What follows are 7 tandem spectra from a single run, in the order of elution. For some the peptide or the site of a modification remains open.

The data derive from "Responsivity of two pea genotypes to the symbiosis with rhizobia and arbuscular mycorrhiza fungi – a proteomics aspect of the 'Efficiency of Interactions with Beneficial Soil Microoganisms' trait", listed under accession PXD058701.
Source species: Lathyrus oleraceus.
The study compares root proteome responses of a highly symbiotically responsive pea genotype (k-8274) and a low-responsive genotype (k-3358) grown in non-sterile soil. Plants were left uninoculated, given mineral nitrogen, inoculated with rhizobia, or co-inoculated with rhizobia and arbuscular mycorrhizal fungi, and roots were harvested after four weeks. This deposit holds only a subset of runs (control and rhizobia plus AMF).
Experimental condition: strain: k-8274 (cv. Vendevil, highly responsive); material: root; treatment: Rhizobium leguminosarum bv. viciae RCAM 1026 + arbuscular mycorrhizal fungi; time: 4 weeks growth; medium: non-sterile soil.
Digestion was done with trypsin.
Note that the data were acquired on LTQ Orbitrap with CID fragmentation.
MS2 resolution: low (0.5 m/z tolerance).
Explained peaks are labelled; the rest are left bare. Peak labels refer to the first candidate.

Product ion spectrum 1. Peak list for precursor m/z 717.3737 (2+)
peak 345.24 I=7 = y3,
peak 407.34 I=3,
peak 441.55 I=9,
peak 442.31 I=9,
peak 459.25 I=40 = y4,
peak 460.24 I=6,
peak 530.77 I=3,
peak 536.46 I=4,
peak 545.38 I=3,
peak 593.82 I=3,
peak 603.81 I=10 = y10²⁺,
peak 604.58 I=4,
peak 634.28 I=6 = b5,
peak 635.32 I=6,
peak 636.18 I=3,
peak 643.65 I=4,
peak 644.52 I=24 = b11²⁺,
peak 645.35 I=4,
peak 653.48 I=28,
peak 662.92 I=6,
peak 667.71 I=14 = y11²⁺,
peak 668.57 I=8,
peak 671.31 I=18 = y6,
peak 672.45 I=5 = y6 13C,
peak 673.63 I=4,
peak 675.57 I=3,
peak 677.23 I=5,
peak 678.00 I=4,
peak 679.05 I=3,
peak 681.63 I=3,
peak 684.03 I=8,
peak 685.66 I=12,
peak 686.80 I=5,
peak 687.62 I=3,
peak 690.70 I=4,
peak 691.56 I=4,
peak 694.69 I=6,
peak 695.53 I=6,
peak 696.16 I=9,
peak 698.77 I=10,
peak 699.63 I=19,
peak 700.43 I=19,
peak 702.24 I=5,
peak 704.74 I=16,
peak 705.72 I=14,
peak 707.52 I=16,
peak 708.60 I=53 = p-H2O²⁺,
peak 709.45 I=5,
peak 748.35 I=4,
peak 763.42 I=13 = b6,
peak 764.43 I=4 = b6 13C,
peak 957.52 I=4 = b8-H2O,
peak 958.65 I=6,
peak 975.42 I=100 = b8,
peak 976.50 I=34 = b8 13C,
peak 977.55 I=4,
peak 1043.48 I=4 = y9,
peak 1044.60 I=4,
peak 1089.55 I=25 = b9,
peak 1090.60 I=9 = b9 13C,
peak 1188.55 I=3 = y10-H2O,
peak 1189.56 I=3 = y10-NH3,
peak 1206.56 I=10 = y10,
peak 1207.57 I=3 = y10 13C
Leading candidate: VKYSREPDNPTK
Match confidence: 0.99
Mods: none
Calculated mass: 1432.7310 Da
Share of listed intensity explained: 56%
Cleavages seen: 8 of 11
Protein match: 60S ribosomal protein L17B (KIW84_071968, A0A9D4ZWK1)
Neutral mass: 1432.733 Da

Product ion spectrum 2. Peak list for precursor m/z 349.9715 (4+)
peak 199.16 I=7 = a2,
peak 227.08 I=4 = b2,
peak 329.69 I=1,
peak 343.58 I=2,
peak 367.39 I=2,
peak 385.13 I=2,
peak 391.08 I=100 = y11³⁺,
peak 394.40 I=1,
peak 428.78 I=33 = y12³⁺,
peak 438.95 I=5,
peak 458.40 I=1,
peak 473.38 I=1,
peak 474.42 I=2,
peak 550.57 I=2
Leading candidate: IIAAIKEAGNIKR
Match confidence: 0.70
Not ruled out: LIAAIKEAGNIKR (confidence 0.30)
Neutral mass: 1395.857 Da

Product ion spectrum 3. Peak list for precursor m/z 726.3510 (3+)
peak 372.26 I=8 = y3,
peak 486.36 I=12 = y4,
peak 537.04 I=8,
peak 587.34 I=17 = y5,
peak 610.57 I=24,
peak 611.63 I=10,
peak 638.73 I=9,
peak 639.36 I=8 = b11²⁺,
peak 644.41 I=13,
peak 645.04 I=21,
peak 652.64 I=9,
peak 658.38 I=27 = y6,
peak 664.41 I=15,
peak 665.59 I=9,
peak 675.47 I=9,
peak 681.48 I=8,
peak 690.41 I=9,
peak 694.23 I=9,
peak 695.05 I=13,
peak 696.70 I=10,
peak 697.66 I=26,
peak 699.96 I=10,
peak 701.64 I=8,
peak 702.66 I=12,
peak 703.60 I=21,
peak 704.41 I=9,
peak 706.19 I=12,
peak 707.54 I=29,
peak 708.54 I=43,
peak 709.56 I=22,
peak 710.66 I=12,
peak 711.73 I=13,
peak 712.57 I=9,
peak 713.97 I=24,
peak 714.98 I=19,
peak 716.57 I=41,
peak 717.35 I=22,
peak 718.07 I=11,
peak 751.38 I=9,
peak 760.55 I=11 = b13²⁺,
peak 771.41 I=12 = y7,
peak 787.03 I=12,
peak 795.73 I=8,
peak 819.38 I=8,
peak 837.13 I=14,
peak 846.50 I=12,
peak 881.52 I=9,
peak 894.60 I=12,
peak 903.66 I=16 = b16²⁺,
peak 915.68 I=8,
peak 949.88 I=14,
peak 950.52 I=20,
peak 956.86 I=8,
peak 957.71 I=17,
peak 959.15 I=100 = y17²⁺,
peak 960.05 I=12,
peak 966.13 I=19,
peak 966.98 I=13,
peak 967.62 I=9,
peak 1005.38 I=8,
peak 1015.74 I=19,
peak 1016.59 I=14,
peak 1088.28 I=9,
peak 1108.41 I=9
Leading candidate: LM(ox)PEKGTPEYDELATNPQK
Match confidence: 0.98
Mods: oxidation on M2
Calculated mass: 2176.0358 Da
Share of listed intensity explained: 21%
Cleavages seen: 7 of 18
Protein match: Lipoxygenase (KIW84_045830, A0A9D4XK01)
Neutral mass: 2176.031 Da

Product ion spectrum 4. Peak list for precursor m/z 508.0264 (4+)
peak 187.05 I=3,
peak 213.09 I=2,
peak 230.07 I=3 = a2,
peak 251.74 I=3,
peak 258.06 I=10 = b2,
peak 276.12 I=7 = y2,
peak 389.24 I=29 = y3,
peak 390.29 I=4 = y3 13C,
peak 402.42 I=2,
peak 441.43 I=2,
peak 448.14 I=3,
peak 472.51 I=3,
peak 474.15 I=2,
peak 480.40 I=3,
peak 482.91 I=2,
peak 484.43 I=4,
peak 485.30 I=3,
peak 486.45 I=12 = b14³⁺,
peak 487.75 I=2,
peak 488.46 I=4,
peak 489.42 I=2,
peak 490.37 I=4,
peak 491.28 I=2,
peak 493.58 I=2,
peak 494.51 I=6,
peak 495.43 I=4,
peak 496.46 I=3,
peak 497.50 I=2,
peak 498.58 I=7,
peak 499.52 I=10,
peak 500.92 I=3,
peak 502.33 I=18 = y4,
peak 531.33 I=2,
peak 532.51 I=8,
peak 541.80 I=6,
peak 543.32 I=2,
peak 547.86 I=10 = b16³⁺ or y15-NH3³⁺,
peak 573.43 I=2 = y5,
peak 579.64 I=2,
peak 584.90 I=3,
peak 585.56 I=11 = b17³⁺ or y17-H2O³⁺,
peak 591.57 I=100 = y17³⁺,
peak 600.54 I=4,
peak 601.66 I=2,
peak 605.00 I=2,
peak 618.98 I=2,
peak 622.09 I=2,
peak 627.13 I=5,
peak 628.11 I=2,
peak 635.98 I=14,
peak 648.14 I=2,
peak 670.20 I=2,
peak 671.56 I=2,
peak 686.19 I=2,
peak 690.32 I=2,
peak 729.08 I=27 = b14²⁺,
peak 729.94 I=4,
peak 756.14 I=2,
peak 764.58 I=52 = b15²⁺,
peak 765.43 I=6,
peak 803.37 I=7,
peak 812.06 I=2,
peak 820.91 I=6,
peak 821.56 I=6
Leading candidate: AWGGKTENVKAAQDALLTR
Match confidence: 0.99
Mods: none
Calculated mass: 2028.0752 Da
Share of listed intensity explained: 61%
Cleavages seen: 5 of 18
Neutral mass: 2028.076 Da

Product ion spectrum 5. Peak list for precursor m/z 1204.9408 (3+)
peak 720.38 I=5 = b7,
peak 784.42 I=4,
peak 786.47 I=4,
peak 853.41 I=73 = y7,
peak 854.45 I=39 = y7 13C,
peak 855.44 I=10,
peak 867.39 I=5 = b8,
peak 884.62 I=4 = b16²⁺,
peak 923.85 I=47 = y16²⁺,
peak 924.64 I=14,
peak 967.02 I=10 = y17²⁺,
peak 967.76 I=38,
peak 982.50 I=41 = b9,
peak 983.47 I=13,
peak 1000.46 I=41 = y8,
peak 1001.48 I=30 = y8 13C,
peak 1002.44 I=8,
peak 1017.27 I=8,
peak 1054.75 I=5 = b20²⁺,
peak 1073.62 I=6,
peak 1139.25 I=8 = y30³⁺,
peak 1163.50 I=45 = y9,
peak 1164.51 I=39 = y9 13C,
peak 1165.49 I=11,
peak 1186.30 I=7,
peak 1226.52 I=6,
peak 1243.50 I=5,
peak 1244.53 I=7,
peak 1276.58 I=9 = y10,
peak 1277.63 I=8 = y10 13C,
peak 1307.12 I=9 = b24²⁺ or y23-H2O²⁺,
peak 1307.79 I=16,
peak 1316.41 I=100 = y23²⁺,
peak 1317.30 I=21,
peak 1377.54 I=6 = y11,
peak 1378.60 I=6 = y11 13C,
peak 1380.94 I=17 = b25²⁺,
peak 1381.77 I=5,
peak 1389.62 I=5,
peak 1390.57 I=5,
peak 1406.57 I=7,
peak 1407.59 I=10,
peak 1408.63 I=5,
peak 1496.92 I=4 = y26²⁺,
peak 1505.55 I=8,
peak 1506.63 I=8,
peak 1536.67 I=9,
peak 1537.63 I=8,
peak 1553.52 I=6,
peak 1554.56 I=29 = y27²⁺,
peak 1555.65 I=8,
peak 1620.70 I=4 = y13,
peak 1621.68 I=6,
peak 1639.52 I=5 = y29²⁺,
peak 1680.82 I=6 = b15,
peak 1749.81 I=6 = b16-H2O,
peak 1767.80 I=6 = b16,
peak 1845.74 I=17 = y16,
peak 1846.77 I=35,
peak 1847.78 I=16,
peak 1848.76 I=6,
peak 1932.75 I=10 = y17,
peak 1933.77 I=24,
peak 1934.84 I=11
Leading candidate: VVHGIDVFDPKFNIVSPGADQTIYFPYTETSR
Match confidence: 0.90
Mods: none
Calculated mass: 3611.7936 Da
Share of listed intensity explained: 64%
Cleavages seen: 16 of 31
Neutral mass: 3611.801 Da

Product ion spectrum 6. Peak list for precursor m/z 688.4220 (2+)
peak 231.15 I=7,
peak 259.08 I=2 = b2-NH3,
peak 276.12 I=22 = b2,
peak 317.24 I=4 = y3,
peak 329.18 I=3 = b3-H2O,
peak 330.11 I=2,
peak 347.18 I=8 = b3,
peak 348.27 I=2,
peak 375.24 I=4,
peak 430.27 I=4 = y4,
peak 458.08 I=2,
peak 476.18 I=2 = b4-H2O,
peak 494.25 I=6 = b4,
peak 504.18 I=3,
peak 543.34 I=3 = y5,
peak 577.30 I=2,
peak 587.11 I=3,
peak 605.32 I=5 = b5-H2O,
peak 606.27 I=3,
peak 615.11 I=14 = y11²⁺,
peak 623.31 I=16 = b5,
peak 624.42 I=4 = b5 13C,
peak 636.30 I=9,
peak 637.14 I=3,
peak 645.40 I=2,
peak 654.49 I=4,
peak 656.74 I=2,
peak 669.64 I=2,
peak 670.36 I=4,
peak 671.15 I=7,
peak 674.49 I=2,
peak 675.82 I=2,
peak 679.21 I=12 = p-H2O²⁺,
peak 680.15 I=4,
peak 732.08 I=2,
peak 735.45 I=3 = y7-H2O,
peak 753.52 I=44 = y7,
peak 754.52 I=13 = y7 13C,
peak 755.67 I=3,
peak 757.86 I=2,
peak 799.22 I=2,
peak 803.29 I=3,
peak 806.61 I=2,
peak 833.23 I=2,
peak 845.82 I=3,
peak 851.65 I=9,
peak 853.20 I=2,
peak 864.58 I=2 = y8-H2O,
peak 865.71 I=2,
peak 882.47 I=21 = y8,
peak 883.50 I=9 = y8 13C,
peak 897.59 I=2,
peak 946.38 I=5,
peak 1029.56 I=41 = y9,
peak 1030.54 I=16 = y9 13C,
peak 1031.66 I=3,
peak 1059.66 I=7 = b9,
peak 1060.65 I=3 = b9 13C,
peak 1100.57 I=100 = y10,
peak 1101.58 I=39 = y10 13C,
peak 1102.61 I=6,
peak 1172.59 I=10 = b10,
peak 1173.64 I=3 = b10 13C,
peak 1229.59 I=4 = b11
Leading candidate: FKAFEPILLLGK
Match confidence: 0.99
Mods: none
Calculated mass: 1374.8275 Da
Share of listed intensity explained: 77%
Cleavages seen: 10 of 11
Protein match: 40S ribosomal protein S16 (KIW84_010238, A0A9D4YMT2)
Neutral mass: 1374.829 Da

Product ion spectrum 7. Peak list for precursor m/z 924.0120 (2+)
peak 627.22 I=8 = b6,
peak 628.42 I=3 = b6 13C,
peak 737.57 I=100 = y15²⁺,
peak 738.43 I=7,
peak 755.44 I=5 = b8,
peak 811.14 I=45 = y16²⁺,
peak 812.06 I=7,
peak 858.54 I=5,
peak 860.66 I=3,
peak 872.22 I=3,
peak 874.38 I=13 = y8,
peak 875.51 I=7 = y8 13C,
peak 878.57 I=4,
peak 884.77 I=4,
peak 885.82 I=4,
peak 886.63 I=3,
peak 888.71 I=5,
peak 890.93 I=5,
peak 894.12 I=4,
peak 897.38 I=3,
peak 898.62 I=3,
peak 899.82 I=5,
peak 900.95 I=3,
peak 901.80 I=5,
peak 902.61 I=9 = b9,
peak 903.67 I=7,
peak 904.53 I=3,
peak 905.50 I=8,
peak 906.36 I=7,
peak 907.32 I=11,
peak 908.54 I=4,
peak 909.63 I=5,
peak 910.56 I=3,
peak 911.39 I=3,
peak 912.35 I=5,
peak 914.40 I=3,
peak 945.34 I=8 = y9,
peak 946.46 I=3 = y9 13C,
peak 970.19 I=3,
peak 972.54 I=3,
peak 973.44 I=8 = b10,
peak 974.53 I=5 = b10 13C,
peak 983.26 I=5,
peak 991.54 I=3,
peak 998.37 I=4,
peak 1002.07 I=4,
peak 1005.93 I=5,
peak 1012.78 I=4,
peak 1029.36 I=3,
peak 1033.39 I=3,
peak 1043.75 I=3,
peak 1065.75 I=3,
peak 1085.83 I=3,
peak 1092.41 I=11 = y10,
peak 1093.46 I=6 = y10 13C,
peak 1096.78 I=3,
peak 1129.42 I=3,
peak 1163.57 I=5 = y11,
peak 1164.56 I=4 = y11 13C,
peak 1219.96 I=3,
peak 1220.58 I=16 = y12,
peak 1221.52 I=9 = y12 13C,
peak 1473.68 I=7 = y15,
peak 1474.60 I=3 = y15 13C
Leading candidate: LIFPGVGAFAPAMEVLSK
Match confidence: 0.90
Mods: none
Calculated mass: 1846.0063 Da
Share of listed intensity explained: 60%
Cleavages seen: 7 of 17
Protein match: Imidazole glycerol phosphate synthase hisHF (KIW84_054929, A0A9D4WXC4)
Neutral mass: 1846.009 Da